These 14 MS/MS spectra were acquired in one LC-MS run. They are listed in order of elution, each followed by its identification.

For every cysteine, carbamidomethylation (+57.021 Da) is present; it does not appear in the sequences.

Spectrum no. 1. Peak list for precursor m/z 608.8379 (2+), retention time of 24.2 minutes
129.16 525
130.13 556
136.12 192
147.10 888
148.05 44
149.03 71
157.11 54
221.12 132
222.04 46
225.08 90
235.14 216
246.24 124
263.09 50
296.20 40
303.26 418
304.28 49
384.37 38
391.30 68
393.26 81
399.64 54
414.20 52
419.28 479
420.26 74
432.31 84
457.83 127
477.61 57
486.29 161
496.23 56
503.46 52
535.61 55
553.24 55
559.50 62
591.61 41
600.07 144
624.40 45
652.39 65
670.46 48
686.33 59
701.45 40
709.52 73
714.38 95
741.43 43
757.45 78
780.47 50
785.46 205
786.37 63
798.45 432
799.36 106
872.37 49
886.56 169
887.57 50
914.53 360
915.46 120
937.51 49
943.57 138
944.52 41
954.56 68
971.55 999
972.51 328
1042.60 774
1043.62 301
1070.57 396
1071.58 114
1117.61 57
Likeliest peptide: VYRPPTAEGVK
Estimated confidence: high, 99%
Formula: C55H89N15O16 | Calculated mass: 1215.6612 Da | Intensity explained: 77% | Bond coverage: 9 of 10 | Precursor neutral mass: 1215.661 Da
Labelled peaks:
147.10,y1
246.24,y2
303.26,y3
432.31,y4
503.46,y5
701.45,y7
798.45,y8
1117.61,y10
559.50,y10²⁺
263.09,b2
419.28,b3
714.38,b6
785.46,b7
393.26,b7²⁺
914.53,b8
457.83,b8²⁺
971.55,b9
1070.57,b10
129.16,y1-H2O
130.13,y1-NH3
414.20,y4-H2O
780.47,y8-H2O
937.51,y9-NH3
235.14,a2
391.30,a3
757.45,a7
886.56,a8
943.57,a9
486.29,y5-NH3 or b9²⁺
600.07,parent-H2O²⁺
136.12,imm(Y)
420.26,b3 M+1
786.37,b7 M+1
799.36,y8 M+1
915.46,b8 M+1
972.51,b9 M+1
1071.58,b10 M+1

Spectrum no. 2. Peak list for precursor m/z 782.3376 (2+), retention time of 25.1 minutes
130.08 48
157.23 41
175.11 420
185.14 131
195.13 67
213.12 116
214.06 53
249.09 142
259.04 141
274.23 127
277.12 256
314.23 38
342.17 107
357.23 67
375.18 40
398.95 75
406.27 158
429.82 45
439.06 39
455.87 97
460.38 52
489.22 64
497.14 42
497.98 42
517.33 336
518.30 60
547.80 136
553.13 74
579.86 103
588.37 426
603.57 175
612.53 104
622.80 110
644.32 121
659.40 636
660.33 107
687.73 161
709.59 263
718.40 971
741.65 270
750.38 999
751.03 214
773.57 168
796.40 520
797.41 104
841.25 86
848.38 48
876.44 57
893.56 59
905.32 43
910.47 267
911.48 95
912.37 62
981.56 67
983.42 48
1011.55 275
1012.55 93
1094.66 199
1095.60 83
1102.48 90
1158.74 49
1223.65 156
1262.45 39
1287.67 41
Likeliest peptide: M(ox)EEM(ox)TNHAAGWVR
Estimated confidence: high, 99%
Formula: C64H98N20O22S2 | Calculated mass: 1562.6606 Da | Intensity explained: 49% | Bond coverage: 11 of 12 | Precursor neutral mass: 1562.661 Da
Labelled peaks:
175.11,y1
274.23,y2
460.38,y3
517.33,y4
588.37,y5
659.40,y6
796.40,y7
398.95,y7²⁺
910.47,y8
455.87,y8²⁺
1011.55,y9
579.86,y10²⁺
1287.67,y11
644.32,y11²⁺
277.12,b2
406.27,b3
553.13,b4
905.32,b7
157.23,y1-H2O
893.56,y8-NH3
259.04,b2-H2O
249.09,a2
1262.45,a11
773.57,parent-H2O²⁺
518.30,y4 M+1
660.33,y6 M+1
797.41,y7 M+1
911.48,y8 M+1
1012.55,y9 M+1

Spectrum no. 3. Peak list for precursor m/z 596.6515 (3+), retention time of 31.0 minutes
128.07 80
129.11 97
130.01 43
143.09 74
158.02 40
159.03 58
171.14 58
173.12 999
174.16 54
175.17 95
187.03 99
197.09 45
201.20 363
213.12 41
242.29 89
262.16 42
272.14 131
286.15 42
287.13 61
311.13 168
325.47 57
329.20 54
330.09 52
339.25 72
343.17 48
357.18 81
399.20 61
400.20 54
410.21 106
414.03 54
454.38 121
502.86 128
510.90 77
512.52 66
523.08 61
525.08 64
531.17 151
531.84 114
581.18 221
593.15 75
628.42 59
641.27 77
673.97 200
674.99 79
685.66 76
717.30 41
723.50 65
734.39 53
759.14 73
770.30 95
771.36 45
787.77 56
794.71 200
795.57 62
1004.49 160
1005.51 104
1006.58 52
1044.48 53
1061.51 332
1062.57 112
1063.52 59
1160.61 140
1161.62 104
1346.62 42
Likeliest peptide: TVAAVSVVGPHEEIHSR
Estimated confidence: high, 99%
Formula: C77H126N24O25 | Calculated mass: 1786.9326 Da | Intensity explained: 63% | Bond coverage: 13 of 16 | Precursor neutral mass: 1786.933 Da
Labelled peaks:
175.17,y1
262.16,y2
399.20,y3
641.27,y5
770.30,y6
454.38,y7²⁺
1004.49,y8
502.86,y8²⁺
1061.51,y9
531.17,y9²⁺
1160.61,y10
581.18,y10²⁺
1346.62,y12
673.97,y12²⁺
723.50,y13²⁺
759.14,y14²⁺
794.71,y15²⁺
201.20,b2
272.14,b3
343.17,b4
628.42,b7
158.02,y1-NH3
1044.48,y9-NH3
173.12,a2
771.36,y6 M+1
1005.51,y8 M+1
1062.57,y9 M+1
1161.62,y10 M+1

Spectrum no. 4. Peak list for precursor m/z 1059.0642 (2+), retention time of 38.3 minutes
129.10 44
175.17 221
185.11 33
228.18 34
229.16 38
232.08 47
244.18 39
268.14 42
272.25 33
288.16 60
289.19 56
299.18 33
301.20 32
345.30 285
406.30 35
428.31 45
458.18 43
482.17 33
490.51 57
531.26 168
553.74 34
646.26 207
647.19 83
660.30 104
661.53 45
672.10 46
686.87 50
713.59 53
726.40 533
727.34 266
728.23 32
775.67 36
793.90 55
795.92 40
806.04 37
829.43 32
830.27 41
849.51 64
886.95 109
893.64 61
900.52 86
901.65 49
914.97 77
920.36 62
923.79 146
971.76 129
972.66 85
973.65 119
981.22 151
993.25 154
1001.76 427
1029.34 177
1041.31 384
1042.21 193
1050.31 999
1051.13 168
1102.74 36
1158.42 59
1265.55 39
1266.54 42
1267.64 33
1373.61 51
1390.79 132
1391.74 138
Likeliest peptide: DRRPVIAHAQLVDDADLGR
Estimated confidence: high, 99%
Formula: C89H149N31O29 | Calculated mass: 2116.1137 Da | Intensity explained: 40% | Bond coverage: 9 of 18 | Precursor neutral mass: 2116.114 Da
Labelled peaks:
175.17,y1
232.08,y2
345.30,y3
531.26,y5
646.26,y6
973.65,y9
923.79,y17²⁺
1001.76,y18²⁺
272.25,b2
428.31,b3
886.95,b16²⁺
244.18,a2
1050.31,parent-H2O²⁺
647.19,y6 M+1

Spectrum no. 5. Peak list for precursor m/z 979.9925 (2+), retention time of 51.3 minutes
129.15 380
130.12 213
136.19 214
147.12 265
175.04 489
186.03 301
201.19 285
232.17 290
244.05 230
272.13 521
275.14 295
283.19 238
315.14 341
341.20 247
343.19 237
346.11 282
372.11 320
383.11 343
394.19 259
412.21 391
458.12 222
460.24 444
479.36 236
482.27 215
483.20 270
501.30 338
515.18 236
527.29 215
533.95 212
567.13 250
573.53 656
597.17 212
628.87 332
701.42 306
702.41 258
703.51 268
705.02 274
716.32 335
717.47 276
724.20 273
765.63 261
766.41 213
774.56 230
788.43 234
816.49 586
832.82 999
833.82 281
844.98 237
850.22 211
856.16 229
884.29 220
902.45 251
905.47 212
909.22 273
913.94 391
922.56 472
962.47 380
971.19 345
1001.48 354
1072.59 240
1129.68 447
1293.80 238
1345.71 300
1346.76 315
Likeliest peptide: EAAASALSEGAGQGSVLNAAGK
Estimated confidence: high, 99%
Formula: C80H135N25O32 | Calculated mass: 1957.9705 Da | Intensity explained: 39% | Bond coverage: 16 of 21 | Precursor neutral mass: 1957.970 Da
Labelled peaks:
147.12,y1
275.14,y3
346.11,y4
460.24,y5
573.53,y6
816.49,y9
1001.48,y11
1072.59,y12
1129.68,y13
1345.71,y15
765.63,y17²⁺
201.19,b2
272.13,b3
343.19,b4
501.30,b6
701.42,b8
129.15,y1-H2O
412.21,b5-H2O
483.20,b6-H2O
244.05,a3
971.19,parent-H2O²⁺
1346.76,y15 M+1

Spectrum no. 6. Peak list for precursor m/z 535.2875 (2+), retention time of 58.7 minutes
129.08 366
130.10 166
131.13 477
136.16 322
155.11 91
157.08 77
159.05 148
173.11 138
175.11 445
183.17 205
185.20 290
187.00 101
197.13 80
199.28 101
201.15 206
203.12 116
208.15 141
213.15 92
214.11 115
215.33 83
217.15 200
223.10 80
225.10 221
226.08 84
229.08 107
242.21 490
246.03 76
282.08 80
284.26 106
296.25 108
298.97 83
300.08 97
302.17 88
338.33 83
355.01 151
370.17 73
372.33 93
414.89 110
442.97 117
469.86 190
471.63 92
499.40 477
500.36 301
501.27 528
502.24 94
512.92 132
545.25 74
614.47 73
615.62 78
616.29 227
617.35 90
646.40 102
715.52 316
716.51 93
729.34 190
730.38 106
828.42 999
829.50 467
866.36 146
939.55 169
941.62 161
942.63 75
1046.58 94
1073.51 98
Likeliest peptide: LQLVDYYR
Estimated confidence: high, 99%
Formula: C50H76N12O14 | Calculated mass: 1068.5604 Da | Intensity explained: 40% | Bond coverage: 5 of 7 | Precursor neutral mass: 1068.560 Da
Labelled peaks:
175.11,y1
501.27,y3
616.29,y4
715.52,y5
828.42,y6
414.89,y6²⁺
242.21,b2
157.08,y1-H2O
225.10,b2-NH3
214.11,a2
338.33,y2 or b3-NH3
136.16,imm(Y)
502.24,y3 M+1
617.35,y4 M+1
716.51,y5 M+1
829.50,y6 M+1

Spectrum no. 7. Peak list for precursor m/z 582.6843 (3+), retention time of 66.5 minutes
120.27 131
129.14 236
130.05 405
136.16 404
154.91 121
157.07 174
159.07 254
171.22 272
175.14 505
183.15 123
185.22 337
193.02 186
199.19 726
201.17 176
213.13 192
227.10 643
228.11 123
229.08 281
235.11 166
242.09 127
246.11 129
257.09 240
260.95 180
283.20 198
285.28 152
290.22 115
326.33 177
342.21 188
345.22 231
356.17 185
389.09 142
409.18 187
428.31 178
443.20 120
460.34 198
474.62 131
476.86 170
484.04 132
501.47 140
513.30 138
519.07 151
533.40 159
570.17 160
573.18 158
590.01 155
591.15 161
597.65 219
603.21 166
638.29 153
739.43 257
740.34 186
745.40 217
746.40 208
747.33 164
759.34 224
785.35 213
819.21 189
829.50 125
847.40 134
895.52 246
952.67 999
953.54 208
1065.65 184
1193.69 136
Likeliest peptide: ILVVGAGAIGGVTAAHLAR
Estimated confidence: high, 99%
Formula: C78H136N24O21 | Calculated mass: 1745.0312 Da | Intensity explained: 40% | Bond coverage: 10 of 18 | Precursor neutral mass: 1745.031 Da
Labelled peaks:
175.14,y1
246.11,y2
638.29,y6
739.43,y7
895.52,y9
952.67,y10
476.86,y10²⁺
1065.65,y11
533.40,y11²⁺
356.17,y11³⁺
1193.69,y13
597.65,y13²⁺
474.62,y16³⁺
227.10,b2
326.33,b3
157.07,y1-H2O
342.21,y3-NH3
199.19,a2
953.54,y10 M+1

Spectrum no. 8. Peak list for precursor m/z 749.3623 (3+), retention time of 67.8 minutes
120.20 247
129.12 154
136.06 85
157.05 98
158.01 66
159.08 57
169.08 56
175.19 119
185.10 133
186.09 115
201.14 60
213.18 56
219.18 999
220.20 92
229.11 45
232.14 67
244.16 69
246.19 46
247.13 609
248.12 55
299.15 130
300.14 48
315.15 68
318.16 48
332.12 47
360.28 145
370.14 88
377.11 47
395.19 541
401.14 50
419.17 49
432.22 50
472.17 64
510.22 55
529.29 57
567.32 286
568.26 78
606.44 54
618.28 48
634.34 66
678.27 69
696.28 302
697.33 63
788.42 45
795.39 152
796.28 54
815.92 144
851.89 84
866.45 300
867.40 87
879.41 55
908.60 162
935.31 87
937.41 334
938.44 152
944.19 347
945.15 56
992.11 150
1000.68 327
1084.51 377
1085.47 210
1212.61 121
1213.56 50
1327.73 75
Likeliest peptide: FVIANASDTDKFAAVEGDYGR
Estimated confidence: high, 99%
Formula: C99H148N26O34 | Calculated mass: 2245.0651 Da | Intensity explained: 72% | Bond coverage: 16 of 20 | Precursor neutral mass: 2245.065 Da
Labelled peaks:
175.19,y1
232.14,y2
395.19,y3
510.22,y4
567.32,y5
696.28,y6
795.39,y7
866.45,y8
937.41,y9
1084.51,y10
1212.61,y11
1327.73,y12
815.92,y15²⁺
908.60,y17²⁺
944.19,y18²⁺
1000.68,y19²⁺
247.13,b2
360.28,b3
157.05,y1-H2O
377.11,y3-H2O
678.27,y6-H2O
229.11,b2-H2O
219.18,a2
136.06,imm(Y)
568.26,y5 M+1
697.33,y6 M+1
796.28,y7 M+1
867.40,y8 M+1
938.44,y9 M+1
1085.47,y10 M+1
1213.56,y11 M+1

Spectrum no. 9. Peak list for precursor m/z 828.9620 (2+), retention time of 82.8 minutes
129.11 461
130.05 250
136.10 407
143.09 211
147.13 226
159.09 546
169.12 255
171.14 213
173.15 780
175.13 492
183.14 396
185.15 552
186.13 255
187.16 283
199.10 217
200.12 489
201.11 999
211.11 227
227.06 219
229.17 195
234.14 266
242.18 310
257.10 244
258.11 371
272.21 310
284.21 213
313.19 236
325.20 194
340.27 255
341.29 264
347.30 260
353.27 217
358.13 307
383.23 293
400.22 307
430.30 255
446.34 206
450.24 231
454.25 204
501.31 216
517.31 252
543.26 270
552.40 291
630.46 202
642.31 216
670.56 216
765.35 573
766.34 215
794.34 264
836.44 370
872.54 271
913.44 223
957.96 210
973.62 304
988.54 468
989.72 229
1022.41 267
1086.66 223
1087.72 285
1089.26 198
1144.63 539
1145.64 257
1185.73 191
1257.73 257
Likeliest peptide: SLAQLGVGADDIAVISK
Estimated confidence: high, 99%
Formula: C72H125N19O25 | Calculated mass: 1655.9094 Da | Intensity explained: 37% | Bond coverage: 12 of 16 | Precursor neutral mass: 1655.909 Da
Labelled peaks:
147.13,y1
234.14,y2
347.30,y3
446.34,y4
517.31,y5
630.46,y6
988.54,y10
1087.72,y11
1144.63,y12
1257.73,y13
201.11,b2
272.21,b3
400.22,b4
129.11,y1-H2O
183.14,b2-H2O
383.23,b4-NH3
552.40,b6-H2O
173.15,a2
989.72,y10 M+1
1145.64,y12 M+1

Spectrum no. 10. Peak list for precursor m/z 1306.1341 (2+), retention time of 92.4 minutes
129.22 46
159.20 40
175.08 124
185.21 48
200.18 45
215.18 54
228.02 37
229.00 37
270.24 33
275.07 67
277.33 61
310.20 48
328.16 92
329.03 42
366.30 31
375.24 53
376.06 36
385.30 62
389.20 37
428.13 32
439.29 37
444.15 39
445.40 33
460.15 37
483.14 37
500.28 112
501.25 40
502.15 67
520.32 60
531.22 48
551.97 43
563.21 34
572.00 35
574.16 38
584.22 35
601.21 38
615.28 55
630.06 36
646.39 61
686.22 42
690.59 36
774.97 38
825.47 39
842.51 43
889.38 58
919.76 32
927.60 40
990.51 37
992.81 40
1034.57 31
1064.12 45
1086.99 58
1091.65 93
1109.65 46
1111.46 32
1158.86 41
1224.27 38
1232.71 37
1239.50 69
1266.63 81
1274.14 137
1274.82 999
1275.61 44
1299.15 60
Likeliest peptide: IRDDFIEGYNLNM(ox)ATPWIAAER
Estimated confidence: fairly high, 90%
Formula: C116H175N31O36S | Calculated mass: 2610.2537 Da | Intensity explained: 19% | Bond coverage: 8 of 21 | Precursor neutral mass: 2610.254 Da
Labelled peaks:
175.08,y1
375.24,y3
842.51,y7
270.24,b2
385.30,b3
500.28,b4
889.38,b7
1109.65,b9
825.47,y7-NH3
483.14,b4-NH3
1091.65,b9-H2O
159.20,imm(W)
501.25,b4 M+1

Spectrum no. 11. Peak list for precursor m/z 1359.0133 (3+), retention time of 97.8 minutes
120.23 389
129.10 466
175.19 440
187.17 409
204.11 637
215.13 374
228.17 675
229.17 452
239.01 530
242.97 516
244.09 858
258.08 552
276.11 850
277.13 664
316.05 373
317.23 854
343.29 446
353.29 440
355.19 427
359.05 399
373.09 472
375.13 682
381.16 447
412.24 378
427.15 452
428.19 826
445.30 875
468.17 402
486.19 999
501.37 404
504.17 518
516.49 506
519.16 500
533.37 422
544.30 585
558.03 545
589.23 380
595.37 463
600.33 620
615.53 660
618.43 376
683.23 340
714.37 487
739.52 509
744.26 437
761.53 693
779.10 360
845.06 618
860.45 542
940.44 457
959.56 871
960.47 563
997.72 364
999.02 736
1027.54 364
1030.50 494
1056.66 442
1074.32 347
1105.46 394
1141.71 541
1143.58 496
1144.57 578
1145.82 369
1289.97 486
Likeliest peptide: LEGGEFQVVDVGSLNGTYVNREPVDSAVLANGDEVQIGK
Estimated confidence: fairly high, 90%
Formula: C176H280N48O63 | Calculated mass: 4074.0182 Da | Intensity explained: 26% | Bond coverage: 10 of 38 | Precursor neutral mass: 4074.018 Da
Labelled peaks:
204.11,y2
317.23,y3
445.30,y4
544.30,y5
1030.50,y10
1143.58,y11
999.02,y19²⁺
1105.46,y21²⁺
486.19,b5
860.45,b8
129.10,y1-H2O
215.13,a2
959.56,y9 or b9
120.23,imm(F)

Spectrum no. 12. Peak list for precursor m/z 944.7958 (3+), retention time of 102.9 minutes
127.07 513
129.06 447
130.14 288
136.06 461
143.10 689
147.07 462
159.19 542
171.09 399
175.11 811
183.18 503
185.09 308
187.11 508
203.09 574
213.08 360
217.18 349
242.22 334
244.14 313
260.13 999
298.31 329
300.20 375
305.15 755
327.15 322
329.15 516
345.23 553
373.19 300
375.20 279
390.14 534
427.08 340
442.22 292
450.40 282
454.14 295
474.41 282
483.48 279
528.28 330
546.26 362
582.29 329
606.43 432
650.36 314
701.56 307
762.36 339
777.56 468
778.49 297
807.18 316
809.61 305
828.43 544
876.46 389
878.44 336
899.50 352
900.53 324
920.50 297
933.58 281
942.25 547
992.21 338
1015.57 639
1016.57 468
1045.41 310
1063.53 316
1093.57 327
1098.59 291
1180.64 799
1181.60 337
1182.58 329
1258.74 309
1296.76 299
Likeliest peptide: AMGIEYDAVGGLTMGADPLAHGVAMVTGK
Estimated confidence: fairly high, 90%
Formula: C122H198N32O39S3 | Calculated mass: 2831.3656 Da | Intensity explained: 33% | Bond coverage: 11 of 28 | Precursor neutral mass: 2831.366 Da
Labelled peaks:
147.07,y1
305.15,y3
606.43,y6
762.36,y8
899.50,y9
1180.64,y12
828.43,y17²⁺
942.25,y20²⁺
203.09,b2
260.13,b3
373.19,b4
129.06,y1-H2O
185.09,b2-H2O
175.11,a2
450.40,y9²⁺ or y14-H2O³⁺
136.06,imm(Y)
1181.60,y12 M+1

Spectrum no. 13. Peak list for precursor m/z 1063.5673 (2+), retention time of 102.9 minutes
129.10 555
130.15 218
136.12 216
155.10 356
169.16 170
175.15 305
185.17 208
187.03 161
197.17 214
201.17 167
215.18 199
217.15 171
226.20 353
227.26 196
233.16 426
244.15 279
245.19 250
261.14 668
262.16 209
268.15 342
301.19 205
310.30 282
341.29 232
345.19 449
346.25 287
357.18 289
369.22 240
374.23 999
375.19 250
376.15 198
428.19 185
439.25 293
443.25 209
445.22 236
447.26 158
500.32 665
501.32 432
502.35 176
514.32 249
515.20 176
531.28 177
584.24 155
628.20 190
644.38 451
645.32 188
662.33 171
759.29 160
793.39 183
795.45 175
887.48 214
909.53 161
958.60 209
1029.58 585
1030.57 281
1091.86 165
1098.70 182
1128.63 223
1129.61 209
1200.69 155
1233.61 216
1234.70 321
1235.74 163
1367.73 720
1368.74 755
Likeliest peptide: M(ox)LLASLNPAAVAAGADIADAVR
Estimated confidence: high, 99%
Formula: C91H156N26O30S | Calculated mass: 2125.1201 Da | Intensity explained: 44% | Bond coverage: 12 of 21 | Precursor neutral mass: 2125.120 Da
Labelled peaks:
175.15,y1
345.19,y3
531.28,y5
644.38,y6
887.48,y9
958.60,y10
1029.58,y11
1128.63,y12
1367.73,y15
261.14,b2
374.23,b3
445.22,b4
443.25,y4-NH3
244.15,b2-NH3
909.53,b9-H2O
233.16,a2
514.32,b5-H2O or y5-NH3
759.29,y7 or b7
375.19,b3 M+1
1030.57,y11 M+1
1368.74,y15 M+1

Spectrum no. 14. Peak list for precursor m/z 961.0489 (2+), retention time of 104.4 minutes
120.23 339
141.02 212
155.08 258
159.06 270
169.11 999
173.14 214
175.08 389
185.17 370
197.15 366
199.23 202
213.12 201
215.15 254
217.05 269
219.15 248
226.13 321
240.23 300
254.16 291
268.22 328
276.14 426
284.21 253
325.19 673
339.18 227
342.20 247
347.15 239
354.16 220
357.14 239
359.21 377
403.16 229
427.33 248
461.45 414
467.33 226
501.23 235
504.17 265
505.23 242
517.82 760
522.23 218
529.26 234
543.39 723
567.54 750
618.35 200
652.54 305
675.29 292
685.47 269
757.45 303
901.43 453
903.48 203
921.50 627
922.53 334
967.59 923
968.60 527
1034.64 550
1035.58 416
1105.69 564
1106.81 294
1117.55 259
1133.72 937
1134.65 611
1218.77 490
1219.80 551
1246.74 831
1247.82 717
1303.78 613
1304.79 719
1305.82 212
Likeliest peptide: SEGIRPPAIIVIGPVAGFAG
Estimated confidence: fairly high, 90%
Formula: C89H145N23O24 | Calculated mass: 1920.0833 Da | Intensity explained: 41% | Bond coverage: 7 of 19 | Precursor neutral mass: 1920.083 Da
Labelled peaks:
618.35,y7
675.29,y8
217.05,b2
543.39,b5
921.50,b9
1034.64,b10
517.82,b10²⁺
1133.72,b11
567.54,b11²⁺
1246.74,b12
1303.78,b13
652.54,b13²⁺
276.14,y3-H2O
199.23,b2-H2O
903.48,b9-H2O
359.21,a4
120.23,imm(F)
922.53,b9 M+1
1035.58,b10 M+1
1134.65,b11 M+1
1247.82,b12 M+1

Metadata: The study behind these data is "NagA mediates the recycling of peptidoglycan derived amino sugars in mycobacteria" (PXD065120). Sample species: Mycolicibacterium smegmatis. Recorded for this sample: material: whole cells; medium: Middlebrook 7H9; time: mid-exponential phase (OD600 0.8); genotype: nagA deletion mutant. Digestion protease: trypsin. Spectra from Orbitrap Fusion. Expect fragment mass errors of up to 0.5 m/z.